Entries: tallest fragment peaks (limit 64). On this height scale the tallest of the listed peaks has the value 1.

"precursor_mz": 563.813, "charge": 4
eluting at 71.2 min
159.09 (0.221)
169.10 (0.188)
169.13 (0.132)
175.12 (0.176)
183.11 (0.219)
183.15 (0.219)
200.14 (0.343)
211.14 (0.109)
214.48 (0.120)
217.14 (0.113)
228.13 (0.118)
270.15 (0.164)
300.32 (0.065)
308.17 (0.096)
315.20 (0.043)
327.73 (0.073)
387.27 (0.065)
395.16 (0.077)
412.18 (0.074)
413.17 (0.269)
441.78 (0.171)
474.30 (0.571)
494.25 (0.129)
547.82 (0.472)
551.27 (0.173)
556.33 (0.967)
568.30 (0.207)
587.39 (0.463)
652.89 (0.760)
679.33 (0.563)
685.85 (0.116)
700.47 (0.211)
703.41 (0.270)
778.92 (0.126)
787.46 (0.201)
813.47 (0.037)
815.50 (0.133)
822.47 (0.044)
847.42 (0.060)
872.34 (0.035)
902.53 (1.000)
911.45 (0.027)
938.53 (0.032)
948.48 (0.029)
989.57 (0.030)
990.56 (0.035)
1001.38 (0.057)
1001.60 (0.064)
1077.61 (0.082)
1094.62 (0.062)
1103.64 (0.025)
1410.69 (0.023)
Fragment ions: y1 +R 175.12, y5 2+ 327.73, y7 2+ +VE 441.78, y9 +PD 1094.62, y9 2+ 547.82, y11 2+ +PL 652.89, y12 2+ +T 703.41, y14 2+ +PA 787.46, b3 +HGL 308.17, b4 +W 494.25, b5 +G 551.27, b6 +Q 679.33, b8 +PA 847.42, b9 +T 948.48, b13 2+ 685.85, y9-NH3 1077.61, int(PAT) 270.15, Imm-W 159.09
ID: HGLWGQPATPLPDVELRLPR - confident
Molecular formula: C103H162N30O27 | Calculated mass: 2251.2226 Da | Share of listed intensity explained: 38% | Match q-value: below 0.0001 | Protein match: DNA polymerase subunit gamma-1 (Polg, P54099) | Protein positions: 93-112 | Species: Mus musculus | Residues whose order the peaks leave open: H1-L3, P7-A8, P10-L11, P12-D13, V14-E15, L16-P19

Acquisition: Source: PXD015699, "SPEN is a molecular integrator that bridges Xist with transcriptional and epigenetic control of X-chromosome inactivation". Origin (species): Mus musculus. Recorded for this sample: material: nuclear extract; extract: GFP-trap immunoprecipitate. Digest: trypsin. Run on Q Exactive HF-X, fragmented with HCD.